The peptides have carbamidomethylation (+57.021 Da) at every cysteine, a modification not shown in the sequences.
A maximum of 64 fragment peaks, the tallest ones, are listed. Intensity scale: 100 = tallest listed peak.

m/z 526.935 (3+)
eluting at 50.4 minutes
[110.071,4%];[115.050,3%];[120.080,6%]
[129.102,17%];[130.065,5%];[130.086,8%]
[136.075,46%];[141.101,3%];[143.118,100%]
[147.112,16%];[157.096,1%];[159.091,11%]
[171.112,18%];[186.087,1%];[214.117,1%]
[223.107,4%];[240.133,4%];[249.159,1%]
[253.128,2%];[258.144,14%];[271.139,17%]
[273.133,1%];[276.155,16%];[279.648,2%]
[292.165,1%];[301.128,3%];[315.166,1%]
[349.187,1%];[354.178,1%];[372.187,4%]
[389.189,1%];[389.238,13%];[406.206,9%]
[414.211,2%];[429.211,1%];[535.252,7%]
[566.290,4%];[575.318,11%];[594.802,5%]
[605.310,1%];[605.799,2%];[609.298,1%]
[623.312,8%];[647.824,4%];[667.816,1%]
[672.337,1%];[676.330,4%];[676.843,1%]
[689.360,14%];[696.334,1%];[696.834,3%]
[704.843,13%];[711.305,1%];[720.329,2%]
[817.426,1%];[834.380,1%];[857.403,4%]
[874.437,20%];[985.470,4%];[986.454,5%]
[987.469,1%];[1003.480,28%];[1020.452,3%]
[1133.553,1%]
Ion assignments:
mz,ion
147.11,y1 +K
276.16,y2 +E
389.24,y3 +L
575.32,y4 +W
689.36,y5 +N
874.44,y7 +GQ
1003.48,y8 +E
623.31,y9²⁺ +K(+114.04)
704.84,y10²⁺ +Y
171.11,b2 +GL
129.10,y1-H2O
130.09,y1-NH3
258.14,y2-H2O
279.65,y4-NH3²⁺
672.34,y5-NH3
429.21,y7-NH3²⁺
985.47,y8-H2O
696.33,y10-NH3²⁺
143.12,a2
186.09,internal GQ
273.13,internal NW-CO
301.13,internal NW
354.18,internal K(+114.04)E-H2O
372.19,internal K(+114.04)E
406.21,internal YK(+114.04)
414.21,internal NWL
535.25,internal YK(+114.04)E
136.08,imm(Y)
159.09,imm(W)
Leading candidate: GLYK(+114.04)EGQNWLEK [0.99]
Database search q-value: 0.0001
Neutral mass: 1577.783 Da

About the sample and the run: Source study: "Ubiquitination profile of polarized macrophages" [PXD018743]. Sample origin: Mus musculus. The study profiles protein ubiquitination in mouse macrophages polarized by different stimuli. Macrophages treated with PBS (control), LPS (pro-inflammatory) or IL-4 (alternative stimulation) were subjected to ubiquitin-remnant (K-ε-GG) peptide enrichment and label-free LC-MS/MS, one run per condition. Experimental condition: material: macrophages; treatment: vehicle (PBS); extract: K-ε-GG ubiquitin remnant peptide enrichment. Enzymatic digestion was performed using trypsin. Data were collected with HCD fragmentation on Q Exactive.